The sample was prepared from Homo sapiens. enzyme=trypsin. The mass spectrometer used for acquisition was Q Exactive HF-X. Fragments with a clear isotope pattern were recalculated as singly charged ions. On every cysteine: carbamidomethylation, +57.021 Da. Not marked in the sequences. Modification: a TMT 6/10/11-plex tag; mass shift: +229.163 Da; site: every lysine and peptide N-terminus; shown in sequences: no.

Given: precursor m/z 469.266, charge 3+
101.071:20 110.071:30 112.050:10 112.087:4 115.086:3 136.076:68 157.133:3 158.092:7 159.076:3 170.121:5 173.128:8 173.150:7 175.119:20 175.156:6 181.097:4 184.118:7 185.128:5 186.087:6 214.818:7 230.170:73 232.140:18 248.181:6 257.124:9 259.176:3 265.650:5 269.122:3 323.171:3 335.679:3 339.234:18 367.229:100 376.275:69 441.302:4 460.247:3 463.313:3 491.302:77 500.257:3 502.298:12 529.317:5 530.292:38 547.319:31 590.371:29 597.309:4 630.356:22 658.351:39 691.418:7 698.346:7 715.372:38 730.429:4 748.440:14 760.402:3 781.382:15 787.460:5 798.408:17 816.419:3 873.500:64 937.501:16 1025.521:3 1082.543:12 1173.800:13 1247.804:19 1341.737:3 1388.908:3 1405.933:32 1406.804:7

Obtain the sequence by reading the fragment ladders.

The precursor has m/z 469.266 and charge 3+, which gives a neutral mass of 1404.776 Da.

y series, C-terminal end first, starting from the mass of water plus a proton (19.018):
y1 376.275: +357.257 = K(+229.16)
y2 491.302: +115.027 = D
y3 590.371: +99.069 = V
y4 691.418: +101.047 = T
y5 748.440: +57.022 = G
From the final y ion to the full peptide (MH+): 657.34 = an unresolved gap

b series, read from the N-terminus, beginning at a proton (1.007):
b1 367.229: +366.222 = H with the terminal +229.16
b2 530.292: +163.063 = Y
b3 658.351: +128.059 = Q
b4 715.372: +57.021 = G
b5 816.419: +101.047 = T
Last b -> MH+ - H2O (whole peptide): 571.35 = an unresolved gap

matched_peptide = HYQGTVDK; calculated_mass = 1404.777 Da.

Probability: 0.99
Fragment matches: 376.28 is y1; 491.30 is y2; 590.37 is y3; 691.42 is y4; 748.44 is y5; 367.23 is b1; 184.12 is b1++; 530.29 is b2; 265.65 is b2++; 658.35 is b3; 715.37 is b4; 816.42 is b5; 730.43 is y5-H2O; 698.35 is b4-NH3; 798.41 is b5-H2O; 339.23 is a1; 502.30 is a2; 630.36 is a3; 158.09 is int. QG-CO; 159.08 is int. GT; 186.09 is int. QG; 101.07 is Imm-Q; 110.07 is Imm-H; 136.08 is Imm-Y; 230.17 is tag ion